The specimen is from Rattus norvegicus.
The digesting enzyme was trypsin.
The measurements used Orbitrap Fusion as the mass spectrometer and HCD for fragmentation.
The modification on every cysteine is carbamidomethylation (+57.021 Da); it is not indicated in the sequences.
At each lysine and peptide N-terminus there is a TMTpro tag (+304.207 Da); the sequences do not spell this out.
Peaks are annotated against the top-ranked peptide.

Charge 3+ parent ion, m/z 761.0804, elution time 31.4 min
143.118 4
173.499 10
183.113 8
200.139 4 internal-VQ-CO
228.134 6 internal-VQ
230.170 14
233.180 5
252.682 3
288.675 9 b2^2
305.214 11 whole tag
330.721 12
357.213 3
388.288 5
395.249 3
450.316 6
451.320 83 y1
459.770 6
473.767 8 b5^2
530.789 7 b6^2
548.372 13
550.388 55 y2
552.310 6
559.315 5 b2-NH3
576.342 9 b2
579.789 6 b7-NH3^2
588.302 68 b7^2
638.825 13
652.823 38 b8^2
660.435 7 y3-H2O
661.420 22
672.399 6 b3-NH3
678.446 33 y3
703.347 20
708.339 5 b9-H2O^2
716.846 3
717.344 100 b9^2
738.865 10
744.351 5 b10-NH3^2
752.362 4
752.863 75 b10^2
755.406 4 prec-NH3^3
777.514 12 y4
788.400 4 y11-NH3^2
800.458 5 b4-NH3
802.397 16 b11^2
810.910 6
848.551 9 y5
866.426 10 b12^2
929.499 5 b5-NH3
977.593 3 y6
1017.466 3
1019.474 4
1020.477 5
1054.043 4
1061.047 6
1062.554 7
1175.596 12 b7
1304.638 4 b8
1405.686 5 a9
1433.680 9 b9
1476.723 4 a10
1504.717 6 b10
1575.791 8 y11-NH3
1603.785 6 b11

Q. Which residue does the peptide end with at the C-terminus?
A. Lysine, symbol K.

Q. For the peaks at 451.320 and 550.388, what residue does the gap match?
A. The step is 99.068; valine (V) has residue mass 99.068 and matches it.

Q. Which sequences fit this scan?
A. RDIQENDEEAVQVK (secure)

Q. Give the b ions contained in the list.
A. b2, b5, b6, b7, b8, b9, b10, b11 and b12.

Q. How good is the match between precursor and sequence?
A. The computed m/z is 761.0808; the error is therefore -0.6 ppm.

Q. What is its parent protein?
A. 26S proteasome non-ATPase regulatory subunit 11 (Psmd11, F1LMZ8), residues 33 to 46; it is shared, with other genes numbering 1.

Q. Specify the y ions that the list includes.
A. y1, y2, y3, y4, y5 and y6.